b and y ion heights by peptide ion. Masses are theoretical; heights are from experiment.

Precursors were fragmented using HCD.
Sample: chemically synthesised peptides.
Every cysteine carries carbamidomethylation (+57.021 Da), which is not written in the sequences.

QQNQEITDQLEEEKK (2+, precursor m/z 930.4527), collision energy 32
147.1128 <14> "y1",
257.1244 <21> "b2",
275.2078 <28> "y2",
371.1674 <32> "b3",
404.2504 <17> "y3",
499.2259 <7> "b4",
533.2930 <27> "y4",
628.2686 <10> "b5",
662.3356 <27> "y5",
681.3434 <2> "y11 2+",
741.3526 <3> "b6",
745.3727 <2> "y12 2+",
775.4196 <23> "y6",
802.3941 <13> "y13 2+",
857.4000 <11> "b14 2+",
866.4234 <3> "y14 2+",
903.4782 <39> "y7",
957.4272 <3> "b8",
1018.5051 <34> "y8",
1119.5529 <100> "y9",
1232.6368 <49> "y10",
1361.6794 <28> "y11",
1489.7380 <6> "y12",
1603.7810 <14> "y13"

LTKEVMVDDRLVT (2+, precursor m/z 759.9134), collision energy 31
120.0655 <13> "y1",
215.1390 <18> "b2",
219.1339 <4> "y2",
343.2340 <16> "b3",
472.2766 <55> "b4",
488.3191 <15> "y4",
571.3450 <25> "b5",
603.3461 <38> "y5",
650.8501 <22> "b11 2+",
652.8476 <78> "y11 2+",
700.3843 <36> "b12 2+",
702.3855 <12> "b6",
703.3714 <22> "y12 2+",
718.3730 <35> "y6",
801.4539 <9> "b7",
817.4414 <45> "y7",
916.4808 <5> "b8",
948.4819 <100> "y8",
1047.5503 <72> "y9",
1176.5929 <81> "y10",
1304.6879 <18> "y11"

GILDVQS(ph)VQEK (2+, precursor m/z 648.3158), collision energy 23
147.1128 <12> "y1",
171.1128 <29> "b2",
276.1554 <10> "y2",
284.1969 <26> "b3",
399.2238 <24> "b4",
404.2140 <28> "y3",
449.2075 <5> "y7 2+",
498.2922 <27> "b5",
503.2824 <8> "y4",
563.2630 <100> "y9 2+",
619.8051 <24> "y10 2+",
626.3508 <11> "b6",
670.2808 <32> "y5",
798.3394 <29> "y6",
897.4077 <31> "y7",
1012.4347 <90> "y8",
1125.5188 <34> "y9"

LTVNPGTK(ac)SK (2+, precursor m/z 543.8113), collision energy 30
147.1128 <3> "y1",
215.1390 <23> "b2",
234.1448 <3> "y2",
314.2074 <1> "b3",
330.1898 <17> "y6 2+",
387.2112 <5> "y7 2+",
404.2504 <4> "y3",
428.2504 <7> "b4",
436.7455 <2> "y8 2+",
487.2693 <1> "y9 2+",
505.2980 <4> "y4",
562.3195 <8> "y5",
659.3723 <100> "y6",
773.4152 <41> "y7",
872.4836 <27> "y8",
973.5313 <8> "y9"

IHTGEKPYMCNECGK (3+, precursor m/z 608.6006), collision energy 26
147.1128 <2> "y1",
204.1343 <2> "y2",
251.1503 <41> "b2",
352.1979 <5> "b3",
364.1649 <3> "y3",
382.2085 <2> "b7 2+",
463.7402 <1> "b8 2+",
579.7225 <6> "y9 2+",
607.2504 <3> "y5",
609.2758 <43> "b10 2+",
643.7700 <5> "y10 2+",
666.3569 <1> "b6",
730.8185 <2> "b12 2+",
736.8020 <16> "y12 2+",
767.2811 <7> "y6",
787.3258 <100> "y13 2+",
855.8553 <4> "y14 2+",
898.3216 <5> "y7",
1061.3849 <2> "y8",
1158.4376 <14> "y9"

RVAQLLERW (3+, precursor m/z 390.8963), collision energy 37
205.0972 <21> "y1",
256.1768 <29> "b2",
327.2139 <73> "b3",
361.1983 <27> "y2",
455.2725 <100> "b4",
483.7958 <6> "b8 2+",
490.2408 <69> "y3",
568.3566 <22> "b5",
603.3250 <63> "y4",
716.4090 <16> "y5"

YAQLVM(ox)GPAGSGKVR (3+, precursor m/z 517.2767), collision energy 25
175.1190 <2> "y1",
235.1077 <36> "b2",
302.1823 <3> "y6 2+",
363.1663 <31> "b3",
386.2272 <7> "y8 2+",
414.7379 <29> "y9 2+",
459.3038 <3> "y4",
476.2504 <12> "b4",
488.2556 <63> "y10 2+",
537.7899 <85> "y11 2+",
546.3358 <3> "y5",
575.3188 <6> "b5",
594.3319 <97> "y12 2+",
603.3573 <10> "y6",
658.3612 <100> "y13 2+",
674.3944 <4> "y7",
693.8798 <49> "y14 2+",
722.3542 <2> "b6",
771.4471 <6> "y8",
779.3756 <3> "b7",
828.4686 <15> "y9",
975.5040 <6> "y10"

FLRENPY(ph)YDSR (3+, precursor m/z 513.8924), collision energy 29
175.1190 <3> "y1",
262.1510 <56> "y2",
270.6243 <2> "y4 2+",
330.6768 <7> "b5 2+",
377.1779 <12> "y3",
379.2032 <13> "b6 2+",
417.2609 <3> "b3",
440.6655 <100> "y6 2+",
500.7180 <9> "b7 2+",
540.2413 <48> "y4",
546.3035 <6> "b4",
640.2588 <21> "y9 2+",
660.3464 <82> "b5",
696.8008 <17> "y10 2+",
783.2709 <16> "y5",
880.3237 <15> "y6",
1000.4288 <3> "b7"

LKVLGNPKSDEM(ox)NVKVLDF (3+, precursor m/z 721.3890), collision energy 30
166.0863 <39> "y1",
242.1863 <100> "b2",
281.1132 <40> "y2",
341.2547 <81> "b3",
394.1973 <7> "y3",
454.3388 <17> "b4",
493.2657 <6> "y4",
511.3603 <5> "b5",
526.8086 <5> "b10 2+",
621.3607 <29> "y5",
625.4032 <6> "b6",
664.8476 <5> "b12 2+",
720.4291 <7> "y6",
769.3820 <30> "y13 2+",
771.4033 <36> "b14 2+",
826.4034 <6> "y14 2+",
834.4720 <6> "y7",
835.4507 <8> "b15 2+",
854.9142 <45> "y15 2+",
884.9849 <17> "b16 2+",
911.4562 <54> "y16 2+",
941.5270 <7> "b17 2+",
960.9904 <86> "y17 2+",
981.5074 <4> "y8",
999.0404 <8> "b18 2+",
1110.5499 <4> "y9",
1312.6089 <8> "y11"

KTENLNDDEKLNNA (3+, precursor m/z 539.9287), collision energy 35
204.0979 <25> "y2",
230.1499 <28> "b2",
318.1408 <8> "y3",
350.6848 <5> "b6 2+",
359.1925 <38> "b3",
408.1983 <8> "b7 2+",
473.2354 <100> "b4",
559.3198 <20> "y5",
573.2753 <58> "y10 2+",
586.3195 <93> "b5",
650.8226 <20> "b11 2+",
688.3624 <23> "y6",
700.3624 <25> "b6",
707.8441 <28> "b12 2+",
764.8655 <15> "b13 2+",
803.3893 <15> "y7",
815.3893 <18> "b7",
918.4163 <12> "y8",
930.4163 <23> "b8",
1059.4589 <30> "b9"